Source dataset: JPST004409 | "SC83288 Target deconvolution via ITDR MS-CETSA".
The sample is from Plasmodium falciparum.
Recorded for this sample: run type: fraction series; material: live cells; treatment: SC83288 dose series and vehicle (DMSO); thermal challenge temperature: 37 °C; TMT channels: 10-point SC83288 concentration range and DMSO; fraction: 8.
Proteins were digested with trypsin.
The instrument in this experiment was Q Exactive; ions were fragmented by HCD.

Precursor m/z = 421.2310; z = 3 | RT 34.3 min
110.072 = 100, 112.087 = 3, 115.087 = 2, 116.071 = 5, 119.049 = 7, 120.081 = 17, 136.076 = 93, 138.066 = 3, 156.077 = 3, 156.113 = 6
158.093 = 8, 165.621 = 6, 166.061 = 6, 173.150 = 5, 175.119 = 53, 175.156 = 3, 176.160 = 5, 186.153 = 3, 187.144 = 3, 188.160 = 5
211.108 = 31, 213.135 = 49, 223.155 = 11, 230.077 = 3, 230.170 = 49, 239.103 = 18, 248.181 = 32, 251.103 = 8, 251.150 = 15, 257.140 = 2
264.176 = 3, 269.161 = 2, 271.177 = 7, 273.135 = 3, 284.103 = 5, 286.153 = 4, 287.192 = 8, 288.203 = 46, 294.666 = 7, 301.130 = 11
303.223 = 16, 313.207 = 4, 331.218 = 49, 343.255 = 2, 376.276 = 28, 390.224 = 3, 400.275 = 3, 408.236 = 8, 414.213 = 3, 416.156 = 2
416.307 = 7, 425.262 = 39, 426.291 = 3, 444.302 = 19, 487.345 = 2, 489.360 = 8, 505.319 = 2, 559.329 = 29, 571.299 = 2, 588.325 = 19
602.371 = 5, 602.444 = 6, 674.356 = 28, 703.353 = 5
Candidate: [TMT6plex]-TLDN[Deamidated]YHLR, 99%
Molecular formula: C53[13C]4H89N14[15N]O17
Monoisotopic mass: 1260.6665 Da
Share of listed intensity explained: 73%
Bonds covered: 7 of 7
Observed mass: 1260.671 Da
Stretches of unproven order: none
Explained peaks: 110.072 = immonium H, 136.076 = immonium Y, 175.119 = y1, 213.135 = y3++, 230.170 = cleaved tag, 331.218 = b1, 288.203 = y2, 425.262 = y3, 559.329 = b3, 674.356 = b4, 588.325 = y4, 444.302 = b2, 303.223 = a1, 251.150 = int(HL), 223.155 = int(HL-CO), 301.130 = int(YH), 408.236 = y3-NH3, 158.093 = y1-NH3, 271.177 = y2-NH3, 294.666 = y4++, 416.307 = a2, 703.353 = y5, 286.153 = y4-NH3++, 426.291 = b2-H2O, 273.135 = int(YH-CO), 414.213 = int(YHL), 112.087 = immonium R-NH3, 416.156 = int(N[Deamidated]YH), 571.299 = y4-NH3